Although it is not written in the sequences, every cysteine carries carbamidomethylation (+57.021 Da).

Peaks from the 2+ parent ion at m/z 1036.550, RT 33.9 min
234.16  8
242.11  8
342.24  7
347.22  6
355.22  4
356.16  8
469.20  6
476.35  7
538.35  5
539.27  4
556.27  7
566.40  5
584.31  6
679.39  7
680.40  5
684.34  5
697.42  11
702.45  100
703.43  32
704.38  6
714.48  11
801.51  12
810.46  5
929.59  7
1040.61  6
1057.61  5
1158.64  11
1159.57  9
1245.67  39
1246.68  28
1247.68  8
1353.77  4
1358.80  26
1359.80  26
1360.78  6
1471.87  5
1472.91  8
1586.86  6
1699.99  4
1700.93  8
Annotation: y2 (234.16), y3 (347.22), y4 (476.35), y6 (702.45), y7 (801.51), y8 (929.59), y9 (1057.61), y10 (1158.64), y11 (1245.67), y12 (1358.80), y13 (1471.87), y15 (1699.99), b7 (714.48), y6-H2O (684.34), y9-NH3 (1040.61), b3-H2O (242.11), b4-H2O (355.22), b5-H2O (469.20), b6-NH3 (584.31), b7-NH3 (697.42), b8-NH3 (810.46), b13-NH3 (1353.77), y6 13C (703.43), y10 13C (1159.57), y11 13C (1246.68), y12 13C (1359.80)
Ranking:
1) ASTINNLLSTQQVPEELSK | 99%
Mods: none
Calculated monoisotopic mass: 2071.0797 Da
Share of listed intensity explained: 81%
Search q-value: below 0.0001
Source protein: Pyridoxal-5'-phosphate-dependent protein beta subunit (Nmar_1517, A9A4V9)
Protein's organism: Nitrosopumilus maritimus
Measured neutral mass: 2071.085 Da
Order not fixed by the main ion series: A1-I4, P14-E15, S18-K19

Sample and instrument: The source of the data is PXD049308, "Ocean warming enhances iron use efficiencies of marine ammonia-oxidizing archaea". The biological source of the sample is Nitrosopumilus maritimus SCM1. The proteins had been digested by trypsin. Instrument | Orbitrap Fusion. MS2 resolution: low (0.5 m/z tolerance).